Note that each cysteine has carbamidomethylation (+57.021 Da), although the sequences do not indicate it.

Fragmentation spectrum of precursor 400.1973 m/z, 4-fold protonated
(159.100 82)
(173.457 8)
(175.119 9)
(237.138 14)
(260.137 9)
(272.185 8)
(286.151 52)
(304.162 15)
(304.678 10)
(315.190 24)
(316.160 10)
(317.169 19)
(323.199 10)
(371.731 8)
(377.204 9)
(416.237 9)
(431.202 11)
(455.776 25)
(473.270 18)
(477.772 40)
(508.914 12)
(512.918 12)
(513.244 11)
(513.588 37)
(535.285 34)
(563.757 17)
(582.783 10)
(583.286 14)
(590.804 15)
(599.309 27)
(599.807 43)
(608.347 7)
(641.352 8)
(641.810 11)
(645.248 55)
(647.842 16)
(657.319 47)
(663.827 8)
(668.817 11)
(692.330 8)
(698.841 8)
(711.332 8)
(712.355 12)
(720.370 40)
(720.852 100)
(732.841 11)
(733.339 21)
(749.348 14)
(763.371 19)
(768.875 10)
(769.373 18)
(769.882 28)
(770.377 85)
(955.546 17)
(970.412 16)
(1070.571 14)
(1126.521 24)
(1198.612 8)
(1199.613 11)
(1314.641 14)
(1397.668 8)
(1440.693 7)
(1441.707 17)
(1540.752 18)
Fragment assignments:
175.119	y1 +R
1540.752	y14
159.100	z1 +R
317.169	z3 +TG
473.270	z4 +R
237.138	z4^2
315.190	z5^2 +R
371.731	z6^2 +L
477.772	z8^2 +DP
535.285	z9^2 +D
1198.612	z10 +E
599.807	z10^2
657.319	z11^2 +D
508.914	z14^3 +GPG
286.151	c4
645.248	c7 +DED
970.412	c10 +DPL
1126.521	c11 +R
563.757	c11^2
641.810	c12^2 +R
692.330	c13^2 +T
1440.693	c14 +G
720.852	c14^2
955.546	z8+1
1070.571	z9+1
1199.613	z10+1
1314.641	z11+1
Top candidate: GGPGDEDDPLRRTGR (very high)
Modified residues: none; Calculated mass: 1596.7604 Da; Residues whose order the peaks leave open: G2-G4, D8-P9

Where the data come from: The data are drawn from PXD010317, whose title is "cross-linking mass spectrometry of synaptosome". The sample was taken from Mus musculus. Sample conditions: run type: fraction series; strain: C57BL/6; material: hippocampus; extract: synaptosome fraction; treatment: DSSO cross-linking; fraction: SCX fraction 19. Protease used: trypsin. Which instrument and fragmentation? LTQ Orbitrap Elite and ETD.